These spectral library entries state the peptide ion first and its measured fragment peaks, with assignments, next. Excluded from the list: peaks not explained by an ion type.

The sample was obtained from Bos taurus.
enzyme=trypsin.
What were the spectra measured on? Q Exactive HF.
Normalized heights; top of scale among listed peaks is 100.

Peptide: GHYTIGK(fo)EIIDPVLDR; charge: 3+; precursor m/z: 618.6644
175.1192	3	y1
195.0868	1	b2
197.1276	1	int PV
300.1781	3	y5(2+)
358.1506	3	b3
403.2312	2	y3
441.1880	4	b4-H2O
459.2001	5	b4
502.2961	5	y4
554.2682	9	b5-H2O
572.2812	4	b5
582.3290	4	y5-NH3
599.3518	100	y5
629.3026	5	b6
714.3780	27	y6
785.3939	20	b7
827.4584	22	y7
896.4251	8	b8-H2O
914.4334	56	b8
940.5395	7	y8
1027.5104	12	b9
1069.5940	7	y9
Probability correct: 90%

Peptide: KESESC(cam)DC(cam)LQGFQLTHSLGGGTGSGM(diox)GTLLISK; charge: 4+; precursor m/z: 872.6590
101.0710	1	immonium Q
110.0713	2	immonium H
120.0806	2	immonium F
129.1022	4	y1-H2O
133.0431	1	immonium C(cam)
147.1123	3	y1
159.0769	1	int GT
199.1799	2	int LL-CO
201.1213	2	int SL
202.0816	4	int GSG
205.0975	1	int GF
216.1350	2	y2-H2O
221.0595	2	int GM(diox)
227.1753	1	int LL
234.1446	24	y2
239.1140	3	int TH
240.1360	1	b2-H2O
333.1553	3	int QGF
347.2293	21	y3
439.2334	3	y8-NH3(2+)
460.3108	18	y4
474.2180	6	b4
573.3946	14	y5
647.7591	7	b11(2+)
674.4417	14	y6
721.2863	12	b6
731.4645	80	y7
836.3040	52	b7
894.4798	38	y8
951.5167	100	y9
996.3212	79	b8
1004.4228	39	b17(2+)
1038.5334	46	y10
1052.4647	19	b18-NH3(2+)
1095.5684	54	y11
1109.4241	47	b9
1181.5729	24	y24-NH3(2+)
Probability correct: 85%